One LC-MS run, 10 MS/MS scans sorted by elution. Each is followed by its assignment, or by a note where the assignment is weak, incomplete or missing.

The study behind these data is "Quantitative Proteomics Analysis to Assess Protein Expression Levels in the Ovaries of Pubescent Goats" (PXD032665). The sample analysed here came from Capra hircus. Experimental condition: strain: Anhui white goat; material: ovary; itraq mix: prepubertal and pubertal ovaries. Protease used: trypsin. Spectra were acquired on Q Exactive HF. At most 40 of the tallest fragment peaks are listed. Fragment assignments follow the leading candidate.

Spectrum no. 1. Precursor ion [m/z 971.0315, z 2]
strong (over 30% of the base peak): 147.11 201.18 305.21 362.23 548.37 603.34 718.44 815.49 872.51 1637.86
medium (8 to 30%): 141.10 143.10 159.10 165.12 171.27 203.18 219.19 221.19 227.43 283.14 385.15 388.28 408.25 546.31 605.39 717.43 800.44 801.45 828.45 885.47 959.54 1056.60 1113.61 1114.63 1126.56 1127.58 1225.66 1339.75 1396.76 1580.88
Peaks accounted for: 548.37 (y2) | 605.39 (y3) | 718.44 (y4) | 815.49 (y5) | 872.51 (y6) | 959.54 (y7) | 1056.60 (y8) | 1113.61 (y9) | 362.23 (b1) | 546.31 (b3) | 603.34 (b4) | 828.45 (b6) | 885.47 (b7) | 1126.56 (b10) | 283.14 (internal-GPQ) | 305.21 (tag ion)
Proposed peptide: [iTRAQ8plex]-GPSGPQGPSGPP[Oxidation]GPK[iTRAQ8plex]
Match probability: 75%
Also possible: none

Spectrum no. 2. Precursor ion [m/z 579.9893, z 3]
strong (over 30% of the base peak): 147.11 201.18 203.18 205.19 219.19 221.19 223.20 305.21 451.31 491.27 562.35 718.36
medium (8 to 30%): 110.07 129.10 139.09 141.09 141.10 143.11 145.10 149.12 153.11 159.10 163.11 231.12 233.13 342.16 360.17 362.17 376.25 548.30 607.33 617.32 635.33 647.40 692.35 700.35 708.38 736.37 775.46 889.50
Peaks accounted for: 451.31 (y1) | 647.40 (y3) | 775.46 (y4) | 889.50 (y5) | 376.25 (b1) | 491.27 (b2) | 548.30 (b3) | 635.33 (b4) | 736.37 (b5) | 617.32 (b4-H2O) | 718.36 (b5-H2O) | 607.33 (a4) | 708.38 (a5) | 305.21 (tag ion)
Proposed peptide: [iTRAQ8plex]-ADGSTINQN[Ammonia-loss]VK[iTRAQ8plex]
Match probability: 55%
Also possible: [iTRAQ8plex]-ADGSTIN[Ammonia-loss]QNVK[iTRAQ8plex] 10%; [iTRAQ8plex]-ADGSTINQ[Ammonia-loss]NVK[iTRAQ8plex] 5%

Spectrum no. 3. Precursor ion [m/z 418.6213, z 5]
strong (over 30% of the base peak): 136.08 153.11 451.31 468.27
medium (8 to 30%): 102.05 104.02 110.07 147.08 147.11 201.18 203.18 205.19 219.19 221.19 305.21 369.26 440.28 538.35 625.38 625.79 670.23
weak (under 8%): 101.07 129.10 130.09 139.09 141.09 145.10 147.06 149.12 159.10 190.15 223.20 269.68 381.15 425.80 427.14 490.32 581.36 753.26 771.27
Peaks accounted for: 451.31 (y1) | 538.35 (y2) | 269.68 (y2++) | 625.38 (y3) | 468.27 (b1) | 581.36 (b2) | 625.79 (b7++) | 440.28 (a1) | 381.15 (internal-DHQ) | 427.14 (internal-C[Propionamide]DH) | 101.07 (Imm-Q) | 110.07 (Imm-H) | 136.08 (Imm-Y) | 305.21 (tag ion)
Proposed peptide: [iTRAQ8plex]-YIC[Propionamide]DHQDTLSSK[iTRAQ8plex]
Match probability: 65%
Also possible: none

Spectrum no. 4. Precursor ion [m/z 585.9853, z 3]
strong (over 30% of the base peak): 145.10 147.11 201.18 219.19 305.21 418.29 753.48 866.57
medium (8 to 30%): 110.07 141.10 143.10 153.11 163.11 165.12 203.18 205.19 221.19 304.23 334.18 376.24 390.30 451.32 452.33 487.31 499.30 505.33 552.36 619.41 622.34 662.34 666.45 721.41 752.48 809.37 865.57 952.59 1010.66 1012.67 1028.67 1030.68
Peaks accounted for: 622.34 (y6) | 721.41 (y7) | 376.24 (b1) | 662.34 (b4) | 809.37 (b5) | 110.07 (Imm-H) | 305.21 (tag ion)
Proposed peptide: [iTRAQ8plex]-AGNN[Deamidated]M[Oxidation]LLVGVHGPR
Match probability: 30%
Also possible: [iTRAQ8plex]-AGN[Deamidated]NM[Oxidation]LLVGVHGPR 25%

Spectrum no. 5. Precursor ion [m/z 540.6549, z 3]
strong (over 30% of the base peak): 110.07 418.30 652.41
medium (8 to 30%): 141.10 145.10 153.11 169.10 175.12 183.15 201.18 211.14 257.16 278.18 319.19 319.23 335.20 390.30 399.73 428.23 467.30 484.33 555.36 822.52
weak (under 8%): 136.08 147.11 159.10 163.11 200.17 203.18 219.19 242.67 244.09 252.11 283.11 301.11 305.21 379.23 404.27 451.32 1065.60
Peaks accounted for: no ion series assigned
Proposed peptide: unknown

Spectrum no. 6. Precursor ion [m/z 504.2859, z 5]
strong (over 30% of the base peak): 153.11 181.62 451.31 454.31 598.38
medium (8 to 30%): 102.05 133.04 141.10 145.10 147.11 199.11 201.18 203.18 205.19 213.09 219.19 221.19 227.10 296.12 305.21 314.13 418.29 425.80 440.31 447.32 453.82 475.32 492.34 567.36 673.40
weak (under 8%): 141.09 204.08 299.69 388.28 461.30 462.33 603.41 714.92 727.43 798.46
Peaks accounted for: 451.31 (y1) | 598.38 (y2) | 299.69 (y2++) | 727.43 (y3) | 798.46 (y4) | 418.29 (b1) | 425.80 (b2++) | 567.36 (b4++) | 673.40 (b6++) | 714.92 (b7-H2O++) | 296.12 (internal-PDT-H2O) | 314.13 (internal-PDT) | 102.05 (Imm-E) | 133.04 (Imm-C(cam)) | 305.21 (tag ion)
Proposed peptide: [iTRAQ8plex]-LK[iTRAQ8plex]PE[Carbamidomethyl]PDTLC[Carbamidomethyl]AEFK[iTRAQ8plex]
Match probability: 60%
Also possible: [iTRAQ8plex]-LK[iTRAQ8plex]PEPD[Carbamidomethyl]TLC[Carbamidomethyl]AEFK[iTRAQ8plex] 10%

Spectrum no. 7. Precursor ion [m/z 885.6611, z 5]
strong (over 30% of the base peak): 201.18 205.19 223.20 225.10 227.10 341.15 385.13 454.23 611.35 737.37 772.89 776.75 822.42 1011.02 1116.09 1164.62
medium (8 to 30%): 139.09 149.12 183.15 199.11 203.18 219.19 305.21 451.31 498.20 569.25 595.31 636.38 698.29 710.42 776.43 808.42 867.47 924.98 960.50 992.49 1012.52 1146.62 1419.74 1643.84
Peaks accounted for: 451.31 (y1) | 611.35 (y2) | 710.42 (y3) | 636.38 (y5++) | 867.47 (y9++) | 924.98 (y10++) | 960.50 (y11++) | 1011.02 (y12++) | 1116.09 (y14++) | 1164.62 (y15++) | 776.75 (y15+++) | 225.10 (b2) | 385.13 (b3) | 569.25 (b5) | 698.29 (b6) | 737.37 (b10++) | 772.89 (b11++) | 1643.84 (b12) | 822.42 (b12++) | 992.49 (b15++) | 199.11 (internal-PE-CO) | 227.10 (internal-PE) | 341.15 (internal-PEN) | 454.23 (internal-PENL) | 595.31 (internal-PPLTAD)
Proposed peptide: SHC[Carbamidomethyl]IAEIDK[iTRAQ8plex]DAVPENLPPLTADFAEDK[iTRAQ8plex]EVC[Carbamidomethyl]K[iTRAQ8plex]
Match probability: 99%
Also possible: none
Matched intensity: 75% | Cleavages seen: 18 of 30 | Residues whose order the peaks leave open: S1-H2, I4-A5, I7-D10, P13-N15, P18-L19, F23-D26, K27-E28

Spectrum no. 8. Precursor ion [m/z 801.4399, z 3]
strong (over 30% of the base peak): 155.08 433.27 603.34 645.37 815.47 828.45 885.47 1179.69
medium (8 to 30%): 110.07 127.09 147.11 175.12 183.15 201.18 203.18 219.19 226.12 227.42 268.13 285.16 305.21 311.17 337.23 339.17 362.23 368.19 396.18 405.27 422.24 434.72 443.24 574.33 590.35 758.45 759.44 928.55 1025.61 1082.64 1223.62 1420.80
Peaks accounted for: 175.12 (y1) | 574.33 (y6) | 645.37 (y7) | 758.45 (y8) | 815.47 (y9) | 928.55 (y10) | 1025.61 (y11) | 1082.64 (y12) | 1179.69 (y13) | 590.35 (y13++) | 1420.80 (y16) | 759.44 (y17++) | 362.23 (b1) | 433.27 (b2) | 603.34 (b4) | 828.45 (b6) | 885.47 (b7) | 1223.62 (b11) | 405.27 (a2) | 127.09 (internal-GP-CO) | 155.08 (internal-GP) | 226.12 (internal-PQ) | 268.13 (internal-P[Oxidation]GP) | 339.17 (internal-AP[Oxidation]GP) | 422.24 (internal-PGPLG)
Proposed peptide: [iTRAQ8plex]-GAP[Oxidation]GPQGPP[Oxidation]GAPGPLGIAGLTGAR
Match probability: 70%
Also possible: none

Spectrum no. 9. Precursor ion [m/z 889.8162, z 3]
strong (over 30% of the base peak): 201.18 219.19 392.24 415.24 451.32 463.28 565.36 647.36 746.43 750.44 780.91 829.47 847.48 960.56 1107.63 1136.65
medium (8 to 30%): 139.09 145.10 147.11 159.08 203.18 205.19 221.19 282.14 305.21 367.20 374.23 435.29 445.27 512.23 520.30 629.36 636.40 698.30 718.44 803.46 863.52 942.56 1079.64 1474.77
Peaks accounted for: 451.32 (y1) | 565.36 (y2) | 636.40 (y3) | 750.44 (y4) | 863.52 (y5) | 780.91 (y11++) | 392.24 (b1) | 463.28 (b2) | 647.36 (b4) | 746.43 (b5) | 847.48 (b6) | 960.56 (b7) | 1107.63 (b8) | 445.27 (b2-H2O) | 629.36 (b4-H2O) | 829.47 (b6-H2O) | 942.56 (b7-H2O) | 435.29 (a2) | 1079.64 (a8) | 282.14 (internal-PPS) | 512.23 (internal-PPSTE) | 698.30 (internal-PPSTEE[Carbamidomethyl]) | 305.21 (tag ion)
Proposed peptide: [iTRAQ8plex]-SAPSVTLFPPSTEE[Carbamidomethyl]LNANK[iTRAQ8plex]
Match probability: 35%
Also possible: [iTRAQ8plex]-SAPSVTLFPPSTE[Carbamidomethyl]ELNANK[iTRAQ8plex] 35%

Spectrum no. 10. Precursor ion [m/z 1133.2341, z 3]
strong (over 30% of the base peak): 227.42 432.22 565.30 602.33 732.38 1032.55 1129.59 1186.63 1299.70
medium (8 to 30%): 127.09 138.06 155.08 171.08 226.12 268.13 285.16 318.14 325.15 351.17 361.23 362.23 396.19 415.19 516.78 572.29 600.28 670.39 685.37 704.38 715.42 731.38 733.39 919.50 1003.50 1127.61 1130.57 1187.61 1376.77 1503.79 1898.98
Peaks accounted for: 432.22 (y4) | 602.33 (y6) | 715.42 (y7) | 919.50 (y9) | 1032.55 (y10) | 516.78 (y10++) | 1129.59 (y11) | 565.30 (y11++) | 1186.63 (y12) | 1299.70 (y13) | 1503.79 (y15) | 1898.98 (y19) | 362.23 (b1) | 732.38 (b5) | 1003.50 (b8) | 415.19 (y4-NH3) | 127.09 (internal-GP-CO) | 155.08 (internal-GP) | 171.08 (internal-P[Oxidation]G) | 226.12 (internal-PQ) | 268.13 (internal-GPP[Oxidation]) | 318.14 (internal-P[Oxidation]GF) | 325.15 (internal-GPP[Oxidation]G) | 396.19 (internal-P[Oxidation]GPQ) | 600.28 (internal-P[Oxidation]GPQGF)
Proposed peptide: [iTRAQ8plex]-GPSGEP[Oxidation]GTAGPP[Oxidation]GTP[Oxidation]GPQGFLGPP[Oxidation]GFLGLP[Oxidation]GSR
Match probability: 35%
Also possible: none